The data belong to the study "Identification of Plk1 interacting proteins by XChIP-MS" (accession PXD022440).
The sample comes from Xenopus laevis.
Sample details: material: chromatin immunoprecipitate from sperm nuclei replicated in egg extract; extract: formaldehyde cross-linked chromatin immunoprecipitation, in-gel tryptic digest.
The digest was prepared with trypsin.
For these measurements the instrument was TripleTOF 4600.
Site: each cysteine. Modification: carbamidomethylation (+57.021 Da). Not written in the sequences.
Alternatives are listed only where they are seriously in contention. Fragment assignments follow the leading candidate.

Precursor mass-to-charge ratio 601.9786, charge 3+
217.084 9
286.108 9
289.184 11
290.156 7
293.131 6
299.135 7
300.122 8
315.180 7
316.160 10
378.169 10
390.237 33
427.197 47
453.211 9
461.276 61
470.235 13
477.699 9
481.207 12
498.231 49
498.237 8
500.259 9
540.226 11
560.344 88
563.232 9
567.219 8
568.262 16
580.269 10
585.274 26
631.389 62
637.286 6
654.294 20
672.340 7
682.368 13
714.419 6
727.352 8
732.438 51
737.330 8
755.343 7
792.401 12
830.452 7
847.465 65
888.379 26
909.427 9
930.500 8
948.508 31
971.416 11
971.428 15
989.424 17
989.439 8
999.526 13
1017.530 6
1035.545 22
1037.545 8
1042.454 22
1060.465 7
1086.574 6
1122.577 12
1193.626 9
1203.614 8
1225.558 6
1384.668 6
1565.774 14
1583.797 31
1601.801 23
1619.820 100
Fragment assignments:
289.18,y(3) +AAK
390.24,y(4) +T
461.28,y(5) +A
560.34,y(6) +V
631.39,y(7) +A
732.44,y(8) +T
847.47,y(9) +D
948.51,y(10) +T
1035.55,y(11) +S
1122.58,y(12) +S
1193.63,y(13) +A
1619.82,y(18)
682.37,b(8)
714.42,y(8)-H2O
930.50,y(10)-H2O
1017.53,y(11)-H2O
1601.80,y(18)-H2O
217.08,int TD
427.20,int PSGGQ
498.24,int PSGGQA
Proposed peptide: ALPSGGQASSTDTAVATAAK
Match confidence: high
Modifications: none | Molecular formula: C74H126N22O30 | Monoisotopic mass: 1802.9010 Da | Precursor mass error: +7.2 ppm | Matched intensity: 56% | Backbone bonds with an ion: 12 of 19 | Taxon: Xenopus laevis